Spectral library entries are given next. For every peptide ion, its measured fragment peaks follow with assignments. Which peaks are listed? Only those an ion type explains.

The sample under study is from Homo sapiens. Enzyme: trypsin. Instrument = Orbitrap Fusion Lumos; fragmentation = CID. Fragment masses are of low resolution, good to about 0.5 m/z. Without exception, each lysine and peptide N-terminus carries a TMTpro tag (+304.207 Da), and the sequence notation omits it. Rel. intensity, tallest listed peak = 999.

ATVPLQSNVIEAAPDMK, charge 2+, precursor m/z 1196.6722
1178.76=999 <y_8>|794.47=870 <y_4>|1598.93=870 <b_13>|1816.93=610 <y_14>|1817.95=466 <y_14 13C>|582.42=405 <y_2>|1527.90=385 <b_12>|1456.89=371 <b_11>
1065.53=360 <y_7>|1599.90=354 <b_13 13C>|795.43=303 <y_4 13C>|576.40=291 <b_3>|1327.80=270 <b_10>|865.54=260 <y_5>|1161.64=253 <y_8-NH3>|1810.99=222 <b_15>
1160.69=214 <y_8-H2O>|1214.71=204 <b_9>
Estimated probability: 99%